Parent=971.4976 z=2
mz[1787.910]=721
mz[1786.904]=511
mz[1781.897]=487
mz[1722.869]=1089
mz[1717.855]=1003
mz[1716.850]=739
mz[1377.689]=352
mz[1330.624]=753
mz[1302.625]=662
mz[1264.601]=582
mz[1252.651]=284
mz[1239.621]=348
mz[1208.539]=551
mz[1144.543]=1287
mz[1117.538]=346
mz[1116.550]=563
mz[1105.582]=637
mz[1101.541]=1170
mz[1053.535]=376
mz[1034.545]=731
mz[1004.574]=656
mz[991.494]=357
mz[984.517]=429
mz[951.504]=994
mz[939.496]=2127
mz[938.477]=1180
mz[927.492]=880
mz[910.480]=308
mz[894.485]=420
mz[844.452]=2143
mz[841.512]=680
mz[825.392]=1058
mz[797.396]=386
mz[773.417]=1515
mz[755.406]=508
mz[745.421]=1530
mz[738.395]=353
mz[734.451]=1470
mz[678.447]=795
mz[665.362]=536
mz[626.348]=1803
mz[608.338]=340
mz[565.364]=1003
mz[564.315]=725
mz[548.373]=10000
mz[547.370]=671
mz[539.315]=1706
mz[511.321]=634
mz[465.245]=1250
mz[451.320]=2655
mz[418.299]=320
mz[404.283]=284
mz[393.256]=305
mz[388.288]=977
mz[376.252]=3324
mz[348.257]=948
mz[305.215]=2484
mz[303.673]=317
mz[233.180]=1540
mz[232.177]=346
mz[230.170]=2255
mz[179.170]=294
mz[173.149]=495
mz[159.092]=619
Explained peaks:
159.092 immonium W
305.215 cleaved tag
348.257 a1
376.252 b1
451.320 y1
511.321 a2
539.315 b2
548.373 y2
608.338 b3-H2O
626.348 b3
734.451 y3
745.421 a4
755.406 b4-H2O
773.417 b4
844.452 b5
894.485 y4
927.492 b6-CH4SO
939.496 p-CH4SO++
951.504 y5
984.517 b7-CH4SO
991.494 b6
1034.545 y6-CH4SO
1105.582 y7-CH4SO
1144.543 b8-CH4SO
1208.539 b8
1252.651 y8-CH4SO
1330.624 b9-CH4SO
Rank 1: (+304.21)-AYSFAM(+15.99)GC(+57.02)WPK(+304.21), 99%
Elemental formula: C77[13C]14H134N16[15N]4O22S2
Protein's organism: Homo sapiens
Neutral mass: 1940.981 Da

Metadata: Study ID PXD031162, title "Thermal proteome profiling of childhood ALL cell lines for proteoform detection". The origin of the sample is Homo sapiens. Recorded for this sample: material: cells; health: childhood B cell precursor acute lymphoblastic leukemia; extract: soluble protein after heat treatment; fraction: 56. Proteolysis was carried out with trypsin. The fragmentation method was HCD, and the measurements were made on Q Exactive HF.